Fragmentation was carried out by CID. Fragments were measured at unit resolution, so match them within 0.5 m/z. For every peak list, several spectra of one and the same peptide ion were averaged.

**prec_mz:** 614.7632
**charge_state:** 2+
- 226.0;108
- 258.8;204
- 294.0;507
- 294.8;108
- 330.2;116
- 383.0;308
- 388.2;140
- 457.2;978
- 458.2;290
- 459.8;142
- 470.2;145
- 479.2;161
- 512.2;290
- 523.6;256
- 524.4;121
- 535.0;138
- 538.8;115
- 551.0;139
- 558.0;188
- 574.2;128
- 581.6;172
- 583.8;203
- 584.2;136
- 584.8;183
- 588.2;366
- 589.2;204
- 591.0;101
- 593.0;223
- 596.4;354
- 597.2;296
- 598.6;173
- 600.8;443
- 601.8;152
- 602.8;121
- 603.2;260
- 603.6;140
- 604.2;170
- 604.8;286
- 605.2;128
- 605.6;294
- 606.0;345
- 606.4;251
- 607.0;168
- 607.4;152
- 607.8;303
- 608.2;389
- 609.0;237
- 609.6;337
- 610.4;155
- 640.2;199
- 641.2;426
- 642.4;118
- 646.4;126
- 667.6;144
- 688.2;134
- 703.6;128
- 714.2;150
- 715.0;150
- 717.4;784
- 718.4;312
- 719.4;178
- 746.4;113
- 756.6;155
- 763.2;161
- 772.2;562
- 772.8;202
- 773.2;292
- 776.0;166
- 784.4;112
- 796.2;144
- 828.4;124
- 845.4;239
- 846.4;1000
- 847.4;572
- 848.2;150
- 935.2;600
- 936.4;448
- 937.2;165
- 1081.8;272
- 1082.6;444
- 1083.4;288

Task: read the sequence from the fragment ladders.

Precursor record: m/z 614.7632 | charge 2+ | neutral mass 1227.512 Da.

For the y series, read from the C-terminus and start from water plus a proton (19.018):
y2 294.0: +275.0 = a gap that fits F + K/Q, or K/Q + M(+15.99) (order open)
y3 457.2: +163.2 = Y
y4 588.2: +131.0 = M
y5 717.4: +129.2 = E
y6 846.4: +129.0 = E
From the last y ion up to MH+: 382.1 = a gap, not read here

The b series is read from the N-terminus and starts from a proton (1.007):
b? 383.0: +382.0 = a gap, not read here
b? 512.2: +129.2 = E
b? 641.2: +129.0 = E
b? 772.2: +131.0 = M
b? 935.2: +163.0 = Y
b? 1082.6: +147.4 = F
Spacing between the final b ion and MH+ minus water: 127.9 = K/Q

Result: [gap 382.0]EEMYF(K/Q), incomplete where a mass is shown.

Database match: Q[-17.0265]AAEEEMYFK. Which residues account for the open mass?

382.0 = Q[-17.0265]AAE (calculated 382.149)
Whole peptide: calculated 1227.512 Da, measured 1227.512.

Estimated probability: 99%
Matched peaks:
y2 294.0
y3 457.2
y4 588.2
y5 717.4
y6 846.4
b4 383.0
b5 512.2
b6 641.2
b7 772.2
b8 935.2
b9 1082.6
a3 226.0
precursor-H2O^2+ 606.0
y3 isotope 458.2
y5 isotope 718.4
y6 isotope 847.4
b9 isotope 1083.4